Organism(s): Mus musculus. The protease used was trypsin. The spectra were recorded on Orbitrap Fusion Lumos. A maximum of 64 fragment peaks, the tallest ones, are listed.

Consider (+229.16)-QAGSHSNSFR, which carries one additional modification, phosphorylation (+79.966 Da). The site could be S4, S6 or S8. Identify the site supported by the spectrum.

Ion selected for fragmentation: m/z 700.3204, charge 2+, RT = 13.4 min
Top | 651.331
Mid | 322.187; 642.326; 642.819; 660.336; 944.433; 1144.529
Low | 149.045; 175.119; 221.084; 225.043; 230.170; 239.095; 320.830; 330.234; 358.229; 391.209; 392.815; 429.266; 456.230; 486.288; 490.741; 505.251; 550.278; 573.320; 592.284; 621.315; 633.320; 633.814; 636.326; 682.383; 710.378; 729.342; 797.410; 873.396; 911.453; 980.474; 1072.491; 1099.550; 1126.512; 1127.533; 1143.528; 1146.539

On the basis of b7 2+ at 456.230, b6 at 797.410 and b7 at 911.453, the site that fits is S8, not S6. On the basis of b4 at 573.320, b5 at 710.378 and b7 at 911.453, the site that fits is S8, not S4. Site: S8. Peptide: (+229.16)-QAGSHSNS(+79.97)FR.

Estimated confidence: 99%
Fragment assignments:
* 175.119 = y1
* 322.187 = y2
* 358.229 = b1
* 429.266 = b2
* 486.288 = b3
* 573.320 = b4
* 710.378 = b5
* 797.410 = b6
* 911.453 = b7
* 456.230 = b7 2+
* 391.209 = y3-H3PO4
* 505.251 = y4-H3PO4
* 592.284 = y5-H3PO4
* 729.342 = y6-H3PO4
* 873.396 = y8-H3PO4
* 944.433 = y9-H3PO4
* 980.474 = b8-H3PO4
* 490.741 = b8-H3PO4 2+
* 1127.533 = b9-H3PO4
* 330.234 = a1
* 682.383 = a5
* 651.331 = precursor-H3PO4 2+
* 230.170 = tag ion